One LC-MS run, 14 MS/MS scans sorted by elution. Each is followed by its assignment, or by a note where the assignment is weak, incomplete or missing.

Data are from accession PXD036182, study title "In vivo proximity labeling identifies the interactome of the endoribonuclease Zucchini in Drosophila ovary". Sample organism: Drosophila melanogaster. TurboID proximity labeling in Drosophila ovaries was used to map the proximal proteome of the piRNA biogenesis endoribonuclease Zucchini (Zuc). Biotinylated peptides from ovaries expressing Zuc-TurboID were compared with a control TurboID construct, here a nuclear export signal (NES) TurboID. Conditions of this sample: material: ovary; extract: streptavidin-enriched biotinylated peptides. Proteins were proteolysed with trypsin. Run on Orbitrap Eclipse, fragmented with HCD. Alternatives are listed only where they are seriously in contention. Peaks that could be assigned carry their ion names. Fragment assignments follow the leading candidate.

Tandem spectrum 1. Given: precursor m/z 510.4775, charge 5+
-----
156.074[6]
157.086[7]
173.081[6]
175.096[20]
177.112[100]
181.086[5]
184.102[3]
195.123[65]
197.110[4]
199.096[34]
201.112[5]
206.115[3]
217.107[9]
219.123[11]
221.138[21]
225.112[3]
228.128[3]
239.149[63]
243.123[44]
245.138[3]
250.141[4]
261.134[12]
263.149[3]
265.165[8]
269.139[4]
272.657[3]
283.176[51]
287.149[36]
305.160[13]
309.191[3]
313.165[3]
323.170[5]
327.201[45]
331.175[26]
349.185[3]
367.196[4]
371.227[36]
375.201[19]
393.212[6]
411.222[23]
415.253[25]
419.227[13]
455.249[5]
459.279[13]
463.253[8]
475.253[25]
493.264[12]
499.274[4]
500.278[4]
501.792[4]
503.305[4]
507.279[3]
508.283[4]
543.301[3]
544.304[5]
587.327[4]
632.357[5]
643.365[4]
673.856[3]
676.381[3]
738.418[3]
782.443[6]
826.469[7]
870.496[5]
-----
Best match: no peptide assigned

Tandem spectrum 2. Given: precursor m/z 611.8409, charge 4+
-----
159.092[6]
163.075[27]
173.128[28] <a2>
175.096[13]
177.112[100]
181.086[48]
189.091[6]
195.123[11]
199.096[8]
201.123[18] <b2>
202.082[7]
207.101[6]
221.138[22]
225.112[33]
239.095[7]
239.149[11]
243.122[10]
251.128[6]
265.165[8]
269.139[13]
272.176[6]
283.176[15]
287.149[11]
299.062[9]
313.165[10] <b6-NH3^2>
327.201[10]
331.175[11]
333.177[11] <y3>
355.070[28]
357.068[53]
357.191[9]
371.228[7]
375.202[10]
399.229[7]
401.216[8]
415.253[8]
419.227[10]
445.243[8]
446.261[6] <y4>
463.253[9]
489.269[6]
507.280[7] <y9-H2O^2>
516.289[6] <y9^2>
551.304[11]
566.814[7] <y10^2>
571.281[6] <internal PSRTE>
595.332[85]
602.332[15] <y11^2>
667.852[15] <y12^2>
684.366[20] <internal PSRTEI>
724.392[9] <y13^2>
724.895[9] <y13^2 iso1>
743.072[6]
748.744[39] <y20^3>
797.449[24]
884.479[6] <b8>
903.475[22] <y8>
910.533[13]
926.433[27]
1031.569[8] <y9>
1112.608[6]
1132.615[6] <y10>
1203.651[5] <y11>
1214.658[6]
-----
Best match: VTPSRTEIIIMATKTQ[+0.9840]QVLGEK - 45%; else VTPSRTEIIIMATKTQQ[+0.9840]VLGEK - 40%
Too few site-determining ions to place the modification firmly.

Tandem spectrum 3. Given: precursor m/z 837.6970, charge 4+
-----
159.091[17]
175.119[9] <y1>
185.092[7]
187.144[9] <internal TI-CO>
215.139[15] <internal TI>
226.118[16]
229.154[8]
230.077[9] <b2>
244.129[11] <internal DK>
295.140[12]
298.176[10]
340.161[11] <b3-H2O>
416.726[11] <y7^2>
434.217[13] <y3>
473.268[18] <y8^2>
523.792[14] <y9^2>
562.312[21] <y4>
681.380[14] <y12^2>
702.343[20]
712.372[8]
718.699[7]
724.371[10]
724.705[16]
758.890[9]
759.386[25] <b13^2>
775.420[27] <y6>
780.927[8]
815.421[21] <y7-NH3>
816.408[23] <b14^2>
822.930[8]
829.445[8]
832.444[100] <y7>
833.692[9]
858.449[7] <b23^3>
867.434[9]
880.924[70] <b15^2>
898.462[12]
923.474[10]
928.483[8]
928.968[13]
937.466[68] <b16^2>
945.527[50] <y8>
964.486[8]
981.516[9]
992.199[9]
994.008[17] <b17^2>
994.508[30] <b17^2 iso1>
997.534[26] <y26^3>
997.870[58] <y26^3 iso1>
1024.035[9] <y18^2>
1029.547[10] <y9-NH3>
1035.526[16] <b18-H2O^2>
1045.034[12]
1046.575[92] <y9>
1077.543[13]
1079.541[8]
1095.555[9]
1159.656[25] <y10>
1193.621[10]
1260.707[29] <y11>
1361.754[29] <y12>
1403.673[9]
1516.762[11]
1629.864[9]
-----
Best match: [+57.0215]-GDKPTTIVREFTDNELITTLTIGNVKC[+57.0215]VR - 65%

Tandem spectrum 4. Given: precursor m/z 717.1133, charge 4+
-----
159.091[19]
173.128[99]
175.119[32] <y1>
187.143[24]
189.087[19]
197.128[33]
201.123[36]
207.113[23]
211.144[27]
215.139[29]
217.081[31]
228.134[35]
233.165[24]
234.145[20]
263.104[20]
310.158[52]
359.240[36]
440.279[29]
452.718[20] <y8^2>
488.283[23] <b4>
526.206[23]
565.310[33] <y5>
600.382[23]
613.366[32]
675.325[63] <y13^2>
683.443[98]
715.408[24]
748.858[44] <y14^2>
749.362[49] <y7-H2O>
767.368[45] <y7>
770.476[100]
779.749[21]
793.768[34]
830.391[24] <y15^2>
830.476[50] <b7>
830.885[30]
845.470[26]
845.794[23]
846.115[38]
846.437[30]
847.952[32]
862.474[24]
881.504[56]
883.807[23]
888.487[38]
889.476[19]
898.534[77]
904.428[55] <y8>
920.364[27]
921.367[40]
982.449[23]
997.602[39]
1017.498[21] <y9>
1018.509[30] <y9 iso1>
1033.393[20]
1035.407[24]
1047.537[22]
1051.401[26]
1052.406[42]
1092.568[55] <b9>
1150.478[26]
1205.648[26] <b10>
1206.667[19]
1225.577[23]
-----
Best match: KPVYTQLFDLYFSGSTIHSDGVYAR at M+1 - 90%
Calculated monoisotopic mass: 2863.4181 Da
Intensity explained: 26%

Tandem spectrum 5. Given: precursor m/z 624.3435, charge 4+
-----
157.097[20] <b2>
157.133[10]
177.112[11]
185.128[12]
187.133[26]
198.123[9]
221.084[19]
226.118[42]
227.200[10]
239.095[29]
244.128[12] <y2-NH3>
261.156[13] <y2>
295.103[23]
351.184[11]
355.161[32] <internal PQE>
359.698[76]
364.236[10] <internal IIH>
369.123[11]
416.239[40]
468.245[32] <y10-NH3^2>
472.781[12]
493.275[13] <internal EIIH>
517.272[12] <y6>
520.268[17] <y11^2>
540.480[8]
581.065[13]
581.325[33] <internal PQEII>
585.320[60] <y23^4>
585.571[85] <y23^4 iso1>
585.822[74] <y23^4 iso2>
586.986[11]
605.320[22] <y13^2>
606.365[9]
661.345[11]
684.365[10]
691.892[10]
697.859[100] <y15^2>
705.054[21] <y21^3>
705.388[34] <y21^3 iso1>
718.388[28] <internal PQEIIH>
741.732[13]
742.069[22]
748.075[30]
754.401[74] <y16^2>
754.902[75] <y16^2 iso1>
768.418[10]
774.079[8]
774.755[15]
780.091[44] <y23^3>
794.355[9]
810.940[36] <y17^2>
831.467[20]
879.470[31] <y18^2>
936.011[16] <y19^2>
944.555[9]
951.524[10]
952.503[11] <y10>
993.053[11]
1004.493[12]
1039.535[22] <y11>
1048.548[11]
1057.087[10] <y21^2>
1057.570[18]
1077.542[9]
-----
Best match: GVPQEIIHLIGQGISAH[+57.0215]VAGAAGNK - 70%

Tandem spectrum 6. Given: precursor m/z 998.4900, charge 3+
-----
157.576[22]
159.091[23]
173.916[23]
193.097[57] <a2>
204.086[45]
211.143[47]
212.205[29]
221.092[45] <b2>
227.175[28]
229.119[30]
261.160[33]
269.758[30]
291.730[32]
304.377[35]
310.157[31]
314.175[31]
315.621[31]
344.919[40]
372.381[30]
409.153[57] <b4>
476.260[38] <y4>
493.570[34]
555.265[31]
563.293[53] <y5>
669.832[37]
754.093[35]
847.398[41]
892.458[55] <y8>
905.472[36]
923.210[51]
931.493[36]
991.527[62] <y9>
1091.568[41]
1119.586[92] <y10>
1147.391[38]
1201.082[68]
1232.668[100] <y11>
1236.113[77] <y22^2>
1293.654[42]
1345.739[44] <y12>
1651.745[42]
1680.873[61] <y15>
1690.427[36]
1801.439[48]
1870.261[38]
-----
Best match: GYMGIATDFDLQGDYILQVNSKSPFGR at M+1 - 90%
Calculated monoisotopic mass: 2991.4437 Da
Intensity explained: 38%

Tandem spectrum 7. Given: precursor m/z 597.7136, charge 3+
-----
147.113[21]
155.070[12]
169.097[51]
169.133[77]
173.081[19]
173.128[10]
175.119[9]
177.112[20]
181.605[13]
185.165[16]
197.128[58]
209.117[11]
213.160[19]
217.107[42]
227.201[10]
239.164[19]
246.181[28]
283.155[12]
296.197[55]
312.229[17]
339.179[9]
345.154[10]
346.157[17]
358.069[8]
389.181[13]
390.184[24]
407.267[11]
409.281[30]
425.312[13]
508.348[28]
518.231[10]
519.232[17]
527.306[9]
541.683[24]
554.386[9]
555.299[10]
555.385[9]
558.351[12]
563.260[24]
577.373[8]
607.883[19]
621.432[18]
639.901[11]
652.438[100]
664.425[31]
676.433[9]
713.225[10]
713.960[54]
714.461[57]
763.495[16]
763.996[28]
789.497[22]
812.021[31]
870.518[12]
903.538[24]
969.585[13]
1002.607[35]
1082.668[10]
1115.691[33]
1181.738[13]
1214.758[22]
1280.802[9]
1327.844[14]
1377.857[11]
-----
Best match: none found

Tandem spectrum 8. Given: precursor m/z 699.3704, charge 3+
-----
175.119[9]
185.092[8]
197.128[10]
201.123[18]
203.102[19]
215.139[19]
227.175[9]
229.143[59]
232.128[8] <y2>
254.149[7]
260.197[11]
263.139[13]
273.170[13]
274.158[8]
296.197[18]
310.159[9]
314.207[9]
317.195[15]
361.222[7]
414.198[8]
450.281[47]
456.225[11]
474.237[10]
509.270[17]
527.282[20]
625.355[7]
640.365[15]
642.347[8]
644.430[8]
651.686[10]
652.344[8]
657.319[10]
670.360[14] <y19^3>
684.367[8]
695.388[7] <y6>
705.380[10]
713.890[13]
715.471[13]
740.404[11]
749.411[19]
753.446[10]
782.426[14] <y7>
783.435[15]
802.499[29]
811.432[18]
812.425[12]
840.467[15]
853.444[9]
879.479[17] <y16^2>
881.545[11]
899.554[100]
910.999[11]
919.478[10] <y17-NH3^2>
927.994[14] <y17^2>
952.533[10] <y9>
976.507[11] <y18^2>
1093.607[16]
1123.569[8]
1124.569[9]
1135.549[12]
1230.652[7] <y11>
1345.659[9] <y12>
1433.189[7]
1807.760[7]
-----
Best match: SGPPSVLIDMFGISARHVVN - 90%
Calculated monoisotopic mass: 2095.0884 Da
Intensity explained: 13%
Protein match: transketolase (Tkt, Q9VHN7)
Specificity: one end was not made by the enzyme

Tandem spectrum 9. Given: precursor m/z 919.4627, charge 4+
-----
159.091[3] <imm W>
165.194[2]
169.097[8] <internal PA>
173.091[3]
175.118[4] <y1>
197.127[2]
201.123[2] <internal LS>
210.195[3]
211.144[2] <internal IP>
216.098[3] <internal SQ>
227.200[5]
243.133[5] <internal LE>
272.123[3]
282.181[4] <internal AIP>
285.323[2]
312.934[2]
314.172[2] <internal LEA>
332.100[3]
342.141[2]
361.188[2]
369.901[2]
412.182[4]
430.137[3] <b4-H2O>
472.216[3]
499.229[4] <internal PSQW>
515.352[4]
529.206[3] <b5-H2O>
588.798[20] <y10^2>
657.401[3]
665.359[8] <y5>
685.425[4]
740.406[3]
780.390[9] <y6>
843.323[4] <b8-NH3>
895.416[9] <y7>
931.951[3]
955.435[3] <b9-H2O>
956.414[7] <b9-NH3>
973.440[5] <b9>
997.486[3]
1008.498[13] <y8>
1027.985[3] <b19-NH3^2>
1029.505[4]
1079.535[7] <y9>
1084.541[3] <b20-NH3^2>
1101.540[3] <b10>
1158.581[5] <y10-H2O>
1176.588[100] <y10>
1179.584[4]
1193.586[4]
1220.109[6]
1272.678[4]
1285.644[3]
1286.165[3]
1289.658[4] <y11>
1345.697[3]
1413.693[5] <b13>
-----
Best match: MDNSVNQALKPSQWLSGSQLEAIPALDDFTIER at M+1 - 90%
Calculated monoisotopic mass: 3672.8094 Da
Intensity explained: 74%
Protein match: Vitellogenin-1 (Yp1, P02843)

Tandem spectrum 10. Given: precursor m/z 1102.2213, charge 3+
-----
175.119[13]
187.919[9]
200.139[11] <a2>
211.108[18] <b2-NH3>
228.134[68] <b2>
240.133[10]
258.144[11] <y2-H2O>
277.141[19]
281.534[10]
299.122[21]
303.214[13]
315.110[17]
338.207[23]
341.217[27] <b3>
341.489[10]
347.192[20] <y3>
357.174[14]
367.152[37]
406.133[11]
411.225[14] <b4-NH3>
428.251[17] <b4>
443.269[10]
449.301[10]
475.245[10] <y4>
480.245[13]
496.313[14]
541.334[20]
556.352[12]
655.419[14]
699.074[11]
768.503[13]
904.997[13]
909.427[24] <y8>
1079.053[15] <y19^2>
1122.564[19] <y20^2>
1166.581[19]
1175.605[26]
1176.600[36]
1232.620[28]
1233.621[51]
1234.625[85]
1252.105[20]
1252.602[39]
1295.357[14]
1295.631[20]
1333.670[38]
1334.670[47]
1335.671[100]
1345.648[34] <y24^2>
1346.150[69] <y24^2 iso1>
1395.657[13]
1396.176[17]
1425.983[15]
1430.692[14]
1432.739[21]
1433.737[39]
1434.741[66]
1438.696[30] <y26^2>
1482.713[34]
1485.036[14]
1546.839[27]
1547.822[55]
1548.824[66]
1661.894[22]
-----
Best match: LNLSSVTEESSFQAFLRTAELAGTEFQAEK at M+1 - 90%
Calculated monoisotopic mass: 3302.6307 Da
Intensity explained: 23%
Protein match: Large subunit GTPase 1 homolog (Ns3, Q9W590)

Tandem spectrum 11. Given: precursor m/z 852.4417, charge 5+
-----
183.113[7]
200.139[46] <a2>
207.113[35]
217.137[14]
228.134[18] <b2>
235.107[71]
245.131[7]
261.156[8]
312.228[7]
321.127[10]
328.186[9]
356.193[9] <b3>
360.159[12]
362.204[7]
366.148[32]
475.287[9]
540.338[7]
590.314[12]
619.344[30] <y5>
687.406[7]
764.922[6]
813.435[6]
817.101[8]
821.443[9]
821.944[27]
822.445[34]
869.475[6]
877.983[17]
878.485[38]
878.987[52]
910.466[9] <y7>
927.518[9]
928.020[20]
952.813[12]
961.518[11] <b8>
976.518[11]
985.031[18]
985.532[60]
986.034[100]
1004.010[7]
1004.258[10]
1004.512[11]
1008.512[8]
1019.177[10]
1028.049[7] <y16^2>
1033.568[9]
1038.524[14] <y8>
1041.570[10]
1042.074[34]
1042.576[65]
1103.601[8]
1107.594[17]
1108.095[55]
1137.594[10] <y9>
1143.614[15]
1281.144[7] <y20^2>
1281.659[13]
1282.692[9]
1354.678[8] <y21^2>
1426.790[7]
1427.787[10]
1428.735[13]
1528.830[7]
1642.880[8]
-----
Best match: NLQLQHLNIEAQFFEDVYKLEQKYQVQYQPLFDK at M+1 - 90%
Calculated monoisotopic mass: 4256.1582 Da
Intensity explained: 14%
Protein match: Nucleosome assembly protein NAP-1 (Nap1, Q24150)

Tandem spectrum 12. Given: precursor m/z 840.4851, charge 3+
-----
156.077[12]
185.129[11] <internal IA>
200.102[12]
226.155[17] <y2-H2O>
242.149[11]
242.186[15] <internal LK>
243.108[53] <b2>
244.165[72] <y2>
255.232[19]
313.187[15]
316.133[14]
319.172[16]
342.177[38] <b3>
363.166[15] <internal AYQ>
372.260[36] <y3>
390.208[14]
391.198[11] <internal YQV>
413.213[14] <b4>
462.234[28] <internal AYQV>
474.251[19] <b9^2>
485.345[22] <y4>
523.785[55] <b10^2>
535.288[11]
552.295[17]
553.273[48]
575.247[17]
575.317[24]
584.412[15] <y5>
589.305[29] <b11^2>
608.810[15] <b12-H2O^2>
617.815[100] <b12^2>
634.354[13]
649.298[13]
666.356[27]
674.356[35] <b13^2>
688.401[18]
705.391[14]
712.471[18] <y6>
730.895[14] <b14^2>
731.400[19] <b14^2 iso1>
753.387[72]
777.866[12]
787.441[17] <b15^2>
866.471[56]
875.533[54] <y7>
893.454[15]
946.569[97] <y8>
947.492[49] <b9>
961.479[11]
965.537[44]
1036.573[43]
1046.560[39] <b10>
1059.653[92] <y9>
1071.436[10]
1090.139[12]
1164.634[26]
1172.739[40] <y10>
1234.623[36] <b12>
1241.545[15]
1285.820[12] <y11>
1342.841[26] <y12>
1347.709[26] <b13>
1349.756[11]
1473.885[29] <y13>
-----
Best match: [+57.0215]-ANVAKATYAVMGLLIAYQVLKPK - 60%

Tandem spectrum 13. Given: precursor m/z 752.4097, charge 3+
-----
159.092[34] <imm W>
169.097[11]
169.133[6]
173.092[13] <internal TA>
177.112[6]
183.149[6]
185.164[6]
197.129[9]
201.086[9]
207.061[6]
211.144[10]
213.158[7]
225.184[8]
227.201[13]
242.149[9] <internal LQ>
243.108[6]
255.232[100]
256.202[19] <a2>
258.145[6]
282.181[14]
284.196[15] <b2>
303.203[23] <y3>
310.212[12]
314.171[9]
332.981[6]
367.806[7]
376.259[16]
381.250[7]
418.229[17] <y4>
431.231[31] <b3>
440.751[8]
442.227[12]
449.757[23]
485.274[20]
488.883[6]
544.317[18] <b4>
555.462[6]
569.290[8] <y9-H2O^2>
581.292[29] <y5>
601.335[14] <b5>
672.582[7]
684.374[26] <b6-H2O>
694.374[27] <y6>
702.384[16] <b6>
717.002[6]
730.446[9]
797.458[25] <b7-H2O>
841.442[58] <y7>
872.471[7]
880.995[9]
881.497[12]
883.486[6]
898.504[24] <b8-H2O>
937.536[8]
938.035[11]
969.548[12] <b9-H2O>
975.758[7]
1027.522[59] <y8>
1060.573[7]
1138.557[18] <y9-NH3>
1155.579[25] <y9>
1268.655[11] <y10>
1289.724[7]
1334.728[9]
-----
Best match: [+57.0215]-IIM[+15.9949]IGTLTALQWFIYDGVK - 70%

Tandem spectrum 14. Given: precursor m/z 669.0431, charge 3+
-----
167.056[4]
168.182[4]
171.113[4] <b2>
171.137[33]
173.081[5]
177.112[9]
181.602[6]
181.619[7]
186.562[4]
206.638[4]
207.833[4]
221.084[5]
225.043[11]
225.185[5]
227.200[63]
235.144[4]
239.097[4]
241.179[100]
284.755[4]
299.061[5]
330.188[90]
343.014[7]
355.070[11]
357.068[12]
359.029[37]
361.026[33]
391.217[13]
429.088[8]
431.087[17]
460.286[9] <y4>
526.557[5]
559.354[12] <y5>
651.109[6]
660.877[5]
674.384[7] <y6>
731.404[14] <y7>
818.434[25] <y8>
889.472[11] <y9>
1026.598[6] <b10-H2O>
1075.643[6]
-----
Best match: GLSIVNLLFSAASGDVTALR at M+1 - 90%
Calculated monoisotopic mass: 2003.1051 Da
Intensity explained: 14%